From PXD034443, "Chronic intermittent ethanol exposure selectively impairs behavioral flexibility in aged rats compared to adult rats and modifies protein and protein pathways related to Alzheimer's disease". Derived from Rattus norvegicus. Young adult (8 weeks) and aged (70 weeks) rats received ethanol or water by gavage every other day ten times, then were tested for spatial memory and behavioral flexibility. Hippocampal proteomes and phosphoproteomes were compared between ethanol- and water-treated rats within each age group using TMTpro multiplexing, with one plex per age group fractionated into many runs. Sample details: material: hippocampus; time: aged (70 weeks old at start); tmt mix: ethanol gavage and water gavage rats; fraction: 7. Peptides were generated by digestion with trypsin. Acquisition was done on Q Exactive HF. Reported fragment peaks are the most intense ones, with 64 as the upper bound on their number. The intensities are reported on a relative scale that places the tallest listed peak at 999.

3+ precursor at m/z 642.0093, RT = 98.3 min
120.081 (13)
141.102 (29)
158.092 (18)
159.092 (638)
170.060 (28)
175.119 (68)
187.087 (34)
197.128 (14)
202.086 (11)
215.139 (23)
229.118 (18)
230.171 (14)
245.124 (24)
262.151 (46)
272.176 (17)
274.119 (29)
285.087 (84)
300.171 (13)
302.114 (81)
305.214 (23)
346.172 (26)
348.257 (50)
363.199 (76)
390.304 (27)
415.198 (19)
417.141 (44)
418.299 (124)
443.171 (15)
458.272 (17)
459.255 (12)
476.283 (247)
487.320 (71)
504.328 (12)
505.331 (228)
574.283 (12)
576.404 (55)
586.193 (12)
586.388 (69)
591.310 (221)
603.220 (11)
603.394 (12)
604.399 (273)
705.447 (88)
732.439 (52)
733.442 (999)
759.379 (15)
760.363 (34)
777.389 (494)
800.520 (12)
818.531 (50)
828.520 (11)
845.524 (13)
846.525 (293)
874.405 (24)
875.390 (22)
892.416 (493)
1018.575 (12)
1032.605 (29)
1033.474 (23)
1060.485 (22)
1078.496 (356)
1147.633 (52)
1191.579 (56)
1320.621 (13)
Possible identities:
- (+304.21)-LSVEIWDWDLTSR: 99%
Chemical formula: C82[13C]7H135N19[15N]2O26
Error: -0.1 ppm
Matched intensity: 93%
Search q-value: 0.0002
Observed mass: 1923.006 Da
Residues whose order the peaks leave open: none
What each peak is: y1 (175.119); y2 (262.151); y3 (363.199); y4 (476.283); y5 (591.310); y6 (777.389); y7 (892.416); y8 (1078.496); y9 (1191.579); y10 (1320.621); b1 (418.299); b2 (505.331); b3 (604.399); b4 (733.442); b5 (846.525); b6 (1032.605); b7 (1147.633); y1-NH3 (158.092); y2-NH3 (245.124); y3-NH3 (346.172); y4-H2O (458.272); y4-NH3 (459.255); y5-NH3 (574.283); y6-H2O (759.379); y6-NH3 (760.363); y7-H2O (874.405); y7-NH3 (875.390); y8-H2O (1060.485); b2-H2O (487.320); b3-H2O (586.388); b5-H2O (828.520); a1 (390.304); a3 (576.404); a4 (705.447); a5 (818.531); int LT-H2O (197.128); int LT (215.139); int VE (229.118); int IW-CO (272.176); int WD-CO (274.119); int IW (300.171); int WD (302.114); int IWD (415.198); int DWD (417.141); int WDWD (603.220); Imm-W (159.092); intact tag (305.214)